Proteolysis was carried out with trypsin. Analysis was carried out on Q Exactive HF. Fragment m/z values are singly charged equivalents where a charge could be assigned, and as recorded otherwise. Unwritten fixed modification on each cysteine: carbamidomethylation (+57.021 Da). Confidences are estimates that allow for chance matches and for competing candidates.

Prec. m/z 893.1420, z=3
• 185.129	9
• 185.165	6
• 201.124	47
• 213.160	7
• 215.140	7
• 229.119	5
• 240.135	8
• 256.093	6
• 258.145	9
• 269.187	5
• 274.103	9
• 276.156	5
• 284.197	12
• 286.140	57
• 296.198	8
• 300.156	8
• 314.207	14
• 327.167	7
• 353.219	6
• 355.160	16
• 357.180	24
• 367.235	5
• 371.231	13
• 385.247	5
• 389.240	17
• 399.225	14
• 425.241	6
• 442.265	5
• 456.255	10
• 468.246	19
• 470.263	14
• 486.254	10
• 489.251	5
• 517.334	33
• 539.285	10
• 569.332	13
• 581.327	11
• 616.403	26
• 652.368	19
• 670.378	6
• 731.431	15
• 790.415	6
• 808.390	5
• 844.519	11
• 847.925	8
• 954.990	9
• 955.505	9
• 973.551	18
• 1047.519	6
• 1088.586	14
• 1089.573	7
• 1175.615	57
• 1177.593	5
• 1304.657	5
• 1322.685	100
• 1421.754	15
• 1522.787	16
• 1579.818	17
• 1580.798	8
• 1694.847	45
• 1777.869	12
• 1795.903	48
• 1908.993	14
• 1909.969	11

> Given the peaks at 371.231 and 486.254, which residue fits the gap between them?
Gap 115.023: aspartate (D), residue mass 115.027.

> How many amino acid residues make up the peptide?
A total of 25 residues.

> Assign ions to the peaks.
y2 = 276.156, y3 = 389.240, y4 = 517.334, y5 = 616.403, y6 = 731.431, y7 = 844.519, y8 = 973.551, y9 = 1088.586, y10 = 1175.615, y11 = 1322.685, y12 = 1421.754, y13 = 1522.787, y14 = 1579.818, y14(2+) = 790.415, y15 = 1694.847, y15(2+) = 847.925, y16 = 1795.903, y17 = 1908.993, y17(2+) = 954.990, b2 = 201.124, b3 = 314.207, b4 = 371.231, b5 = 486.254, b7 = 670.378, y2-H2O = 258.145, y16-H2O = 1777.869, b3-H2O = 296.198, b4-H2O = 353.219, b5-H2O = 468.246, b6-H2O = 581.327, b7-H2O = 652.368, int LA = 185.129, int VL-CO = 185.165, int VL = 213.160, int LT = 215.140, int DL = 229.119, int TN[Deamidated]G-H2O = 256.093, int TN[Deamidated]G = 274.103, int ILG = 284.197, int LGD = 286.140, int DLA = 300.156, int GDLA = 357.180, int AVLT = 385.247, int ILGD = 399.225

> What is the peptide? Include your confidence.
SILGDLAVLTN[Deamidated]GTVFSDELDVKLEK, probability 0.99

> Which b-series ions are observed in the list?
b2, b3, b4, b5 and b7.

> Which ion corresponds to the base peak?
m/z 1322.685 = y11; the last 11 residues (FSDELDVKLEK), charge 1+.

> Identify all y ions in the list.
y2, y3, y4, y5, y6, y7, y8, y9, y10, y11, y12, y13, y14, y15, y16 and y17.

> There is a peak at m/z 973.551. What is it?
The peak at m/z 973.551 is assigned to y8, which represents the last 8 residues (ELDVKLEK), charge 1+.